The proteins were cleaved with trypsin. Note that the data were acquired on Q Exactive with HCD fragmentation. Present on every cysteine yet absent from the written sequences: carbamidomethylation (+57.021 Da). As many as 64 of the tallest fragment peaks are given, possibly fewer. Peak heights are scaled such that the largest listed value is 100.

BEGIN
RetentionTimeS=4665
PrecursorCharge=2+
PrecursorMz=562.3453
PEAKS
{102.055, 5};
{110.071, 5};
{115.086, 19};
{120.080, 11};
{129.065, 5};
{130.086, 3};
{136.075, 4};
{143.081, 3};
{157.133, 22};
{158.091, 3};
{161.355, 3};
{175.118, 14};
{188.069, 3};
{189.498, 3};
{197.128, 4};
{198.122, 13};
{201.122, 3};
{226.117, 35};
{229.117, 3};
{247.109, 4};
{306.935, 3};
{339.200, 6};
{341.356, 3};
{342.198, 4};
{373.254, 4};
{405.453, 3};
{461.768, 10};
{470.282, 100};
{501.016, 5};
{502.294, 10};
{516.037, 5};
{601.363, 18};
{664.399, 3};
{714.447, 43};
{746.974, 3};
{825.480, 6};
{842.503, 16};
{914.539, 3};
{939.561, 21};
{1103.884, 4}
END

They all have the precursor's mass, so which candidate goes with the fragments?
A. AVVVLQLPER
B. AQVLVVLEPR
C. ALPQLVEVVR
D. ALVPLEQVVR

Select C (ALPQLVEVVR).

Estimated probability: 0.99
Fragment assignments: 102.055 [Imm-E] | 157.133 [a2] | 158.091 [y1-NH3] | 175.118 [y1] | 198.122 [int(PQ-CO)] | 201.122 [int(VE-CO)] | 226.117 [int(PQ)] | 229.117 [int(VE)] | 339.200 [int(LPQ)] | 342.198 [int(LVE)] | 373.254 [y3] | 461.768 [y8-NH3 2+] | 470.282 [y8 2+] | 502.294 [y4] | 601.363 [y5] | 714.447 [y6] | 825.480 [y7-NH3] | 842.503 [y7] | 939.561 [y8]